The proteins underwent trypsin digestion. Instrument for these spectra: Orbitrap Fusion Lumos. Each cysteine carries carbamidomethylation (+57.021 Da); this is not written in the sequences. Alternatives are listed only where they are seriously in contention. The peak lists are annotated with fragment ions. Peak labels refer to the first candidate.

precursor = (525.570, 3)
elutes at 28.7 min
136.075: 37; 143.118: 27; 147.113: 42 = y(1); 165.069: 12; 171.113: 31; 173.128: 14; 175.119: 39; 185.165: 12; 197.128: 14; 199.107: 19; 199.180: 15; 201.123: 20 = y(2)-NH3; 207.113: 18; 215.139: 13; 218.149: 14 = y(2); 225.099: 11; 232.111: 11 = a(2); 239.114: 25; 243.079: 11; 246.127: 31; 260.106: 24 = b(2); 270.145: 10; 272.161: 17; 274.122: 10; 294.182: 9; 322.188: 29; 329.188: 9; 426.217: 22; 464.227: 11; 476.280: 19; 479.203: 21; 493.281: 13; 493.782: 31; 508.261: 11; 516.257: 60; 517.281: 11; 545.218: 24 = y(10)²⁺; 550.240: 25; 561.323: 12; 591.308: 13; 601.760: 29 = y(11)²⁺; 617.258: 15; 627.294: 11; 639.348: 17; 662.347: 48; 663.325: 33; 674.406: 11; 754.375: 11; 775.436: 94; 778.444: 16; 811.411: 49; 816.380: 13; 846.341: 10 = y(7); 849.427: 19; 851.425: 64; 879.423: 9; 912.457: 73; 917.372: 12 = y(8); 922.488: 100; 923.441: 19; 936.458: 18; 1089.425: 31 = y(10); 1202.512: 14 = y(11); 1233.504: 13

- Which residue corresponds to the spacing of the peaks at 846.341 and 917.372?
  The peaks are 71.031 apart, matching alanine (A) with residue mass 71.037.

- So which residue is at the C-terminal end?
  Lysine, i.e. K.

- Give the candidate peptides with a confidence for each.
  * VCILGDASHCDEAK: confident

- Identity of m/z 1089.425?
  The peak at m/z 1089.425 comes from y(10), that is, the last 10 residues (GDASHCDEAK), charge 1+.

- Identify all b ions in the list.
  b2.

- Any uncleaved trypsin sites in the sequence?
  No site was missed.

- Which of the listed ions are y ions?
  y1, y2, y7, y8, y10 and y11.